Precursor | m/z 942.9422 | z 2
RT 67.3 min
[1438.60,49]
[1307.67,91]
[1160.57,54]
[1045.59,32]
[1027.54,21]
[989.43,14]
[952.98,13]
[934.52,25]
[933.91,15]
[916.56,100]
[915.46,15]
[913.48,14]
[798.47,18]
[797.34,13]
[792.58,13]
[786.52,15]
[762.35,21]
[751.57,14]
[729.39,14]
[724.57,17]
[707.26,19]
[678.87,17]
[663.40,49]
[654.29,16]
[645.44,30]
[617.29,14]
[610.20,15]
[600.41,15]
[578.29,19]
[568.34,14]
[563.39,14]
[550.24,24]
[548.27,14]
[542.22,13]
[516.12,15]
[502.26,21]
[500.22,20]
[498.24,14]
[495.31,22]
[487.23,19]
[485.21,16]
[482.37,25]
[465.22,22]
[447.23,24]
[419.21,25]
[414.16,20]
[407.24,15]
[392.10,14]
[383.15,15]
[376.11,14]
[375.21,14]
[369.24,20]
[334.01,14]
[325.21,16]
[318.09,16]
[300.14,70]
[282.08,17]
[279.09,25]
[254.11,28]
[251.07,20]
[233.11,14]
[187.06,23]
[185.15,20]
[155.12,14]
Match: ADIFMFDEPSSYLDVK[+8.0142] - 99%
Elemental formula: C80[13C]6H125N15[15N]2O28S
Error: -2.3 ppm
Cleavages seen: 12 of 15
Protein match: ATP-binding cassette sub-family E member 1 (ABCE1, P61221)
Neutral mass: 1883.870 Da
Ions assigned:
ion	m/z
y1	155.12
b2	187.06
y2	254.11
b3-H2O	282.08
b3	300.14
y3	369.24
a4	419.21
b4	447.23
y4-NH3	465.22
y4	482.37
a5	550.24
b5	578.29
y5	645.44
y11++	654.29
b6-H2O	707.26
y8	916.56
precursor-H2O++	933.91
y9-H2O	1027.54
y9	1045.59
y10	1160.57
y11	1307.67
y12	1438.60

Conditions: The sample is from Homo sapiens. The digest was prepared with trypsin. Fragmentation by HCD; spectra measured on Orbitrap Ascend. MS2 resolution: low (0.5 m/z tolerance).